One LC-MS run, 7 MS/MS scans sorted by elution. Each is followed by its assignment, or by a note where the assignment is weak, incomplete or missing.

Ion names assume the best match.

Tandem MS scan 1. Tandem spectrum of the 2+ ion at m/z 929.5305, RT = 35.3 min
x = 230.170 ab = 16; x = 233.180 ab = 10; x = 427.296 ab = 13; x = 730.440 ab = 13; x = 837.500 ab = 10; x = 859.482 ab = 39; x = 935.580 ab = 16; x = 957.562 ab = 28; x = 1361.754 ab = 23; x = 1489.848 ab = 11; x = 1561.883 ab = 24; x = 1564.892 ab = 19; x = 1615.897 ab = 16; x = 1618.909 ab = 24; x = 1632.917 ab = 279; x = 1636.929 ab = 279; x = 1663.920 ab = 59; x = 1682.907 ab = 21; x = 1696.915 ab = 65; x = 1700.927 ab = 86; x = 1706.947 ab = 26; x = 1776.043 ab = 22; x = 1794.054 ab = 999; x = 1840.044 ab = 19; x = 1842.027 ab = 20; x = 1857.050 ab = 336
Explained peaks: y5 859.482 | b3-64 935.580
Candidate: [+304.2071]-K[+304.2071]M[+15.9949]DELGSK[+304.2071] and a sodium ion in place of a proton (+21.982 Da), position not fixed by the fragments [toss-up, 40%]

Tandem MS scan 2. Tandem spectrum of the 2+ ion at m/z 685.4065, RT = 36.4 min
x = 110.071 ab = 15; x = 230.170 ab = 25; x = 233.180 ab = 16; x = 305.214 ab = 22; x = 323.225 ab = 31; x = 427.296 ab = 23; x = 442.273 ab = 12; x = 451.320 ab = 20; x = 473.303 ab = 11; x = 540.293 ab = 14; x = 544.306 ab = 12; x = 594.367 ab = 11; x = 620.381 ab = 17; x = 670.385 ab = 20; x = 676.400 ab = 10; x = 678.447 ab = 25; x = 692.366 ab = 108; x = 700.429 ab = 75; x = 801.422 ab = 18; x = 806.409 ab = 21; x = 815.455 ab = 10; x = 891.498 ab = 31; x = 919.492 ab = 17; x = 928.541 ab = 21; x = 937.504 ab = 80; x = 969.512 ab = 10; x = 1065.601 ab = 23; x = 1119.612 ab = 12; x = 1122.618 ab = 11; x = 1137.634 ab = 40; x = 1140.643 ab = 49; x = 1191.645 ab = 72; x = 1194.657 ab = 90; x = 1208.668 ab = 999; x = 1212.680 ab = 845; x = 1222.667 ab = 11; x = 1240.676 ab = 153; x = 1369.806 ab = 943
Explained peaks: y1 +K[+304.2071] 451.320 | y6 928.541 | b1 +[+304.2071]-H 442.273 | b6 919.492 | a6 891.498 | precursor-18^2 676.400 | precursor 1369.806 | imm. H 110.071 | cleaved tag 305.214
Candidate: [+304.2071]-HVTGGYK[+304.2071] [long shot, 15%] / [+304.2071]-HVGDALK[+304.2071] plus a sodium ion in place of a proton (+21.982 Da), site not determined [long shot, 15%] / [+304.2071]-HVYTGGK[+304.2071] [long shot, 5%]

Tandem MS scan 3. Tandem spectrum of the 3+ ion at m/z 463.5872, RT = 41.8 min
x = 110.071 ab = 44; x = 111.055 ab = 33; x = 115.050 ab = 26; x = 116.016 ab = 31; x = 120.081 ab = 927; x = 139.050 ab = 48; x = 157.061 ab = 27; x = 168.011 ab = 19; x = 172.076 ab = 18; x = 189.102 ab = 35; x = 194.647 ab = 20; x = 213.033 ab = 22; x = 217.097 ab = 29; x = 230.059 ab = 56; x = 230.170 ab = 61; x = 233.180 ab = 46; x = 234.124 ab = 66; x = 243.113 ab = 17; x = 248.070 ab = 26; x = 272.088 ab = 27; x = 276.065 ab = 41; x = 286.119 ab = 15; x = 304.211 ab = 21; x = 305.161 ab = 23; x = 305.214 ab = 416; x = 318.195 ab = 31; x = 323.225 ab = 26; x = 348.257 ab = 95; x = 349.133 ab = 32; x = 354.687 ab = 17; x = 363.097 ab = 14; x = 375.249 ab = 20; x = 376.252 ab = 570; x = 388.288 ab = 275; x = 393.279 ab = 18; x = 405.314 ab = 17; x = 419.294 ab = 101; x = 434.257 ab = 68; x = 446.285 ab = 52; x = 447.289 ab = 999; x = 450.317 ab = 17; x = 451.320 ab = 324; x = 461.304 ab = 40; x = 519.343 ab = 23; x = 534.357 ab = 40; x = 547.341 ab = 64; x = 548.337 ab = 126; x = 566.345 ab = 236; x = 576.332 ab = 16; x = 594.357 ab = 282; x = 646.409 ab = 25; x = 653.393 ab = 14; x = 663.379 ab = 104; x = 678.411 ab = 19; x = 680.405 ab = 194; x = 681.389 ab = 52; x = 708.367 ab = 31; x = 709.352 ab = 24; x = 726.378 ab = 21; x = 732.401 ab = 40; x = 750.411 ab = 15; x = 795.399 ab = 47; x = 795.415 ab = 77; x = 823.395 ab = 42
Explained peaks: no ion series assigned
Candidate: not identified

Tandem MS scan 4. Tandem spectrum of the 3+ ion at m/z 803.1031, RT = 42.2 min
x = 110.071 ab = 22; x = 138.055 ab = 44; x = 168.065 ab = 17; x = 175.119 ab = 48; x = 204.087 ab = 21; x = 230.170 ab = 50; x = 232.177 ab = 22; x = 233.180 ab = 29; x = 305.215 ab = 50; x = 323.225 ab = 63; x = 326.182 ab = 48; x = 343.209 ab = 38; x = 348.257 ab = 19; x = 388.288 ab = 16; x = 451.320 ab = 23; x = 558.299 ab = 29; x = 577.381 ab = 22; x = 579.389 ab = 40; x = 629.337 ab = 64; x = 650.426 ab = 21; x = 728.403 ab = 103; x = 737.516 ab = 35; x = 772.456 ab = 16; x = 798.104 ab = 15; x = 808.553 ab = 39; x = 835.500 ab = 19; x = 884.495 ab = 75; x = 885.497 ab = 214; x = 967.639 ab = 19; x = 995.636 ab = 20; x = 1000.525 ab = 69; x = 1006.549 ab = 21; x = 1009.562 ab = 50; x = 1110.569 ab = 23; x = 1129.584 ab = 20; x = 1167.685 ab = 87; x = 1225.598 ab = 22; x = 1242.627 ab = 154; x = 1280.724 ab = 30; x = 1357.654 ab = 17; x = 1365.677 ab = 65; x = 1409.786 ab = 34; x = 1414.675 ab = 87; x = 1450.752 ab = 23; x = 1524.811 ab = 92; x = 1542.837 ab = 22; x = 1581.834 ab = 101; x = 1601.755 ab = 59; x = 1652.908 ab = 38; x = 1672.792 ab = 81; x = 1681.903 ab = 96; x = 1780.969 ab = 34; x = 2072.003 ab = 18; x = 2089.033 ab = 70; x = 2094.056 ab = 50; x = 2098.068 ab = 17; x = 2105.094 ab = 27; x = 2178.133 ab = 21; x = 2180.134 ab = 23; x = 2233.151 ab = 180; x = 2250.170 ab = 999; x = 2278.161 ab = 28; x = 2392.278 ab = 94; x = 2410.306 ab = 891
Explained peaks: y1 +R 175.119 | y3 +PA 343.209 | y5 +SQ 558.299 | y6 +A 629.337 | y7 +V 728.403 | y9 +GV 884.495 | b1 +[+304.2071]-K[+304.2071] 737.516 | b2 +A 808.553 | b6 1280.724 | y3-17 326.182 | cleaved tag 305.215
Candidate: [+304.2071]-K[+304.2071]AWGNN[+0.9840]QDGVVASQPAR [likely, 80%] / [+304.2071]-K[+304.2071]AWGN[+0.9840]NQDGVVASQPAR [long shot, 15%]

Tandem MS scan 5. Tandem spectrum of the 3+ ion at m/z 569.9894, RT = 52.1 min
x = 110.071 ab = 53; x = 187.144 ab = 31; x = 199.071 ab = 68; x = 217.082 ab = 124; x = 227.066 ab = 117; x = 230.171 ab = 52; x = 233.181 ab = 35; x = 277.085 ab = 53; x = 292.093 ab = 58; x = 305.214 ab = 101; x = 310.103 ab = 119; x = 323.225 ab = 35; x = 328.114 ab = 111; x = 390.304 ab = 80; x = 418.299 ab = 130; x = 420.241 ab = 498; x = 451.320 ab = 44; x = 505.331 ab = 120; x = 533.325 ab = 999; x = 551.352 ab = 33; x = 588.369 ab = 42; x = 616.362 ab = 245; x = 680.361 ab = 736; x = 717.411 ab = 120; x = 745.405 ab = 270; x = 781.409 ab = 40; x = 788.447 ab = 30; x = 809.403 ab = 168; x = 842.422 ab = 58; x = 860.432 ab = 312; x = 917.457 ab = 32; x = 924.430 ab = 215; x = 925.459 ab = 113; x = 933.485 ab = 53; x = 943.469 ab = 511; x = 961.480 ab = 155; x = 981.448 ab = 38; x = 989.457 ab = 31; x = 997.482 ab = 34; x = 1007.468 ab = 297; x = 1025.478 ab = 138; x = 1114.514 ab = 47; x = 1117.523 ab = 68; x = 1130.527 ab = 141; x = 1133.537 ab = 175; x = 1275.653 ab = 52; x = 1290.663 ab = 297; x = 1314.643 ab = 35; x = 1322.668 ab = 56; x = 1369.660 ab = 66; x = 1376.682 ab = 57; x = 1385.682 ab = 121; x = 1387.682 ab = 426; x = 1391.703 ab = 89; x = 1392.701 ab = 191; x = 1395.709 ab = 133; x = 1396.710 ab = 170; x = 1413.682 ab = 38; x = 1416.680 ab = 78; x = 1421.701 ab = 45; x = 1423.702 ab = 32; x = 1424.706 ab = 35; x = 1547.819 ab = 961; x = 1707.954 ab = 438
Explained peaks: no ion series assigned
Candidate: no reliable match

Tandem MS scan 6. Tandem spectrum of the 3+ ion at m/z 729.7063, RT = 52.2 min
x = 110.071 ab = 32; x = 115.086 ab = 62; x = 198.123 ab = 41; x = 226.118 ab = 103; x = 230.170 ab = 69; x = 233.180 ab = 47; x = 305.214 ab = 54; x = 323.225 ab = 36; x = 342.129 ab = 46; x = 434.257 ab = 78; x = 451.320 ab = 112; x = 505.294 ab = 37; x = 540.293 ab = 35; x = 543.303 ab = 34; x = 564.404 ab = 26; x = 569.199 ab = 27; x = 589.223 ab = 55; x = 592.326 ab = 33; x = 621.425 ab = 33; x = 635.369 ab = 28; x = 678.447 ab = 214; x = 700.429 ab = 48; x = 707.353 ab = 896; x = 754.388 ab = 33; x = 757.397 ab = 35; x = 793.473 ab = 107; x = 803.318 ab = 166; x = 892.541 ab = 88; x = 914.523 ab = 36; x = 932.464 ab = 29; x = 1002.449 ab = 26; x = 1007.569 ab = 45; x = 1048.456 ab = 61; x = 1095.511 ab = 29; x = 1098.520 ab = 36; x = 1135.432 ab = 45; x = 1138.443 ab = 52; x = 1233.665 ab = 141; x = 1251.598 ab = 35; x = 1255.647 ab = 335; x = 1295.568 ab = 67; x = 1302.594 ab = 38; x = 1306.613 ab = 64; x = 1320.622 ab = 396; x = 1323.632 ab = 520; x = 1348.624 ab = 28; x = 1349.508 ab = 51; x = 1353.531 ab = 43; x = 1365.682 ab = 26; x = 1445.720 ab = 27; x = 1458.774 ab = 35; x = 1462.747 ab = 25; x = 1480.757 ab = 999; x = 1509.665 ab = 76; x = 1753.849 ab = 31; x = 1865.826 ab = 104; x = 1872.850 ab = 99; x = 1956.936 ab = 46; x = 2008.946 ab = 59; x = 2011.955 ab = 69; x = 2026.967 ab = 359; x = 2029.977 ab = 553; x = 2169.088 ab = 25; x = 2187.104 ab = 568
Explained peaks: y1 +K[+304.2071] 451.320 | y2 +L 564.404 | y3 +G 621.425 | y4 +G 678.447 | y5 +D 793.473 | y6 +V 892.541 | y7 +D 1007.569 | y9 +PE[+21.9819] 1255.647 | y11 +PQ 1480.757 | y14 +ASD 1753.849 | b1 +[+304.2071]-E 434.257 | b2 +A 505.294 | b3 +S 592.326 | b4 +D 707.353 | b6 +PQ 932.464 | b9 +PE[+21.9819]D 1295.568 | b11 +VD 1509.665 | y10-18 1365.682 | y11-18 1462.747 | precursor 2187.104 | internal-PQ-28 198.123 | internal-PQ 226.118 | internal-PQPE[+21.9819]D 589.223 | cleaved tag 305.214
Candidate: [+304.2071]-EASDPQPEDVDGGLK[+304.2071], carrying a sodium ion in place of a proton (+21.982 Da) at an undetermined site [very likely, 90%]

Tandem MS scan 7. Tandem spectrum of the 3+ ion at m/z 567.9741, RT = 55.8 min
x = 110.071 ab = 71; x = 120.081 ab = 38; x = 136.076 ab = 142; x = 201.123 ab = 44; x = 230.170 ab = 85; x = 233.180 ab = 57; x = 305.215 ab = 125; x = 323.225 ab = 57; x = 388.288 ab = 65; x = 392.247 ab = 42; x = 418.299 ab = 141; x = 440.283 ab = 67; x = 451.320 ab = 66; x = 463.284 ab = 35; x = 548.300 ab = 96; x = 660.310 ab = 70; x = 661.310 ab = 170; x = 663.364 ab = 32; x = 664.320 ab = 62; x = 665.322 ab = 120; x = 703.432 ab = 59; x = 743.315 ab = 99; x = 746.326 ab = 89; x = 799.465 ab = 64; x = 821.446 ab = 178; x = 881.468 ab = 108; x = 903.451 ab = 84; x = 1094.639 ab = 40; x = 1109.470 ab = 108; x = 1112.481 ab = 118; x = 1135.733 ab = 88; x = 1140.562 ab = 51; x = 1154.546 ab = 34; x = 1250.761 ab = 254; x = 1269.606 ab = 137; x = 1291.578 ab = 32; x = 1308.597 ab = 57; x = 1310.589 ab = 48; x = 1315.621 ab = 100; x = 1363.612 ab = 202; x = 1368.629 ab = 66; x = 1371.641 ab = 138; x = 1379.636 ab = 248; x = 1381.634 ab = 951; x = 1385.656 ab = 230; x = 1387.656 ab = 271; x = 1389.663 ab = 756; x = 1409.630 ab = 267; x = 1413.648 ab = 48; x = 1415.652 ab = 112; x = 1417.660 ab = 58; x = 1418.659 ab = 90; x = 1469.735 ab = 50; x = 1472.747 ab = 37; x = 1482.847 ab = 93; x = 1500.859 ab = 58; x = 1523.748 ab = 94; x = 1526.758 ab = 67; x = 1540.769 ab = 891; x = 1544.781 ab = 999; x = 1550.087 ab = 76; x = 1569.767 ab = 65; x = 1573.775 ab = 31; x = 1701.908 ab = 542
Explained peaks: y1 +K[+304.2071] 451.320 | y4 +YQG 799.465 | y7 +GFD[+21.9819] 1140.562 | b1 +[+304.2071]-S 392.247 | b2 +A 463.284 | b6 903.451 | precursor 1701.908 | imm. F 120.081 | imm. Y 136.076 | cleaved tag 305.215
Candidate: [+304.2071]-SAVGFDYQGK[+304.2071] + a sodium ion in place of a proton (+21.982 Da) (site open) [toss-up, 40%]

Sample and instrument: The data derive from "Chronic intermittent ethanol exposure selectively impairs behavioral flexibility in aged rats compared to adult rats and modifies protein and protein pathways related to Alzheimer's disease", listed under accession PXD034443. Taxonomy: Rattus norvegicus. The sample: material: hippocampus; time: aged (70 weeks old at start); tmt mix: ethanol gavage and water gavage rats; fraction: 6. The protease used was trypsin. Note that the instrument was Q Exactive HF.